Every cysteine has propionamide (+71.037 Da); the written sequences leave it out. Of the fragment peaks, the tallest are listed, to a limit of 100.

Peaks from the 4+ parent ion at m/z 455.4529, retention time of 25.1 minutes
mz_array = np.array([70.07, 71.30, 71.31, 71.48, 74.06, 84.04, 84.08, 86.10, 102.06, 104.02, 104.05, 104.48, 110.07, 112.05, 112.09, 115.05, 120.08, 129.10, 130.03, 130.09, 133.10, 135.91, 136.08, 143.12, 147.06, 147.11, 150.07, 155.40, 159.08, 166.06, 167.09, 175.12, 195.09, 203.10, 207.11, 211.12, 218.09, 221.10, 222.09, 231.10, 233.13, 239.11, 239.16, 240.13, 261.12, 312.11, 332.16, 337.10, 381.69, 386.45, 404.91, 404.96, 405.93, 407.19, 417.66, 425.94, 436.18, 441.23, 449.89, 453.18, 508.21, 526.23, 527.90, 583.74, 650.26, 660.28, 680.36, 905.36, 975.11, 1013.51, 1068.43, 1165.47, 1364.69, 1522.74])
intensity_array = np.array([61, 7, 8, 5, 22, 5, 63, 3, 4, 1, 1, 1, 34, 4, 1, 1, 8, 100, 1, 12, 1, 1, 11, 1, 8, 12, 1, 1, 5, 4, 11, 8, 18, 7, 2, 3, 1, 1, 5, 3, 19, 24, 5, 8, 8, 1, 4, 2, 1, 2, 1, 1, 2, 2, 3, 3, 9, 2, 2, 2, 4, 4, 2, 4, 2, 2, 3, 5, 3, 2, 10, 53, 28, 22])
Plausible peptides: {"THTGEKPYACSHCDK": 0.99}
Formula: C75H115N23O26S2
Calculated mass: 1817.7825 Da
Bond coverage: 9 of 14
Protein: Transcriptional repressor CTCF (CTCF, P49711)
Species: Homo sapiens
Precursor neutral mass: 1817.782 Da
Stretches of unproven order: T1-H2, T3-E5, S11-H12, C13-D14
Fragment ions: 129.10 (y1-H2O) | 84.08 (K-NH3 immonium) | 70.07 (P immonium) | 1165.47 (y9) | 110.07 (H immonium) | 239.11 (b2) | 74.06 (y1(2+)) | 130.09 (y1-NH3) | 147.11 (y1) | 136.08 (Y immonium) | 1068.43 (y8) | 436.18 (y3) | 905.36 (y7) | 84.04 (E-H2O immonium) | 508.21 (b5-H2O) | 102.06 (E immonium) | 526.23 (b5) | 332.16 (internal-PYA) | 211.12 (a2) | 417.66 (y6(2+)) | 660.28 (y5) | 453.18 (y7(2+)) | 221.10 (b2-H2O)

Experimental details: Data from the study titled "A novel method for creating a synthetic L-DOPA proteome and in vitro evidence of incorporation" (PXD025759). Sample organism: Homo sapiens. The sample: strain: SH-SY5Y; material: cell lysate tryptic digest (pooled, untreated cells); treatment: none (unconverted control digest); dose: none. Digestion: trypsin. Acquired on Q Exactive.